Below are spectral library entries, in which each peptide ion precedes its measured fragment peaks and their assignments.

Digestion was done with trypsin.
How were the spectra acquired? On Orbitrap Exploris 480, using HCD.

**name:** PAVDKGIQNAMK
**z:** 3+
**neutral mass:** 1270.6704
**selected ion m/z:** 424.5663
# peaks
129.103	100 (y1-H2O)
587.820	76 (y11++)
761.401	69 (y7)
141.103	65 (a2)
147.114	56 (y1)
169.098	54 (b2)
130.087	47 (y1-NH3)
143.119	47 (internal AV-CO)
552.301	41 (y10++)
591.294	31 (y5)
1004.525	30 (y9)
104.053	30 (imm. M)
502.766	30 (y9++)
751.258	29
445.253	28 (y8++)
545.316	24
327.205	22
574.270	20 (y5-NH3)
278.155	20 (y2)
463.238	20 (y4)
226.120	20
244.131	19 (internal DK)
383.193	17 (b4)
171.114	17 (internal AV)
889.497	14 (y8)
752.251	14
101.072	13 (imm. Q)
497.775	13 (b10++)
704.381	13 (y6)
453.741	11 (b9-NH3++)
462.255	11 (b9++)
826.450	10
157.135	9
349.193	9 (y3)
483.774	9
484.262	9
489.260	9 (b10-NH3++)
727.374	8
268.168	8 (b3)
471.258	8
573.284	8
579.312	7 (y11-NH3++)
120.082	7
430.279	7
475.262	7
436.740	7 (y8-NH3++)
400.221	7 (internal VDKG)
897.482	6
744.384	6
809.459	6 (b8)
556.348	6
405.226	6
186.089	6 (internal NA)
414.234	6 (internal AVDK)
286.143	6 (internal AVD)
731.380	6
994.529	6 (b10)
453.252	5 (b9-H2O++)
113.071	5
155.083	5
314.148	5 (internal QNA)
679.351	5
694.227	5
158.093	5 (internal NA-CO)
Estimated probability: 99%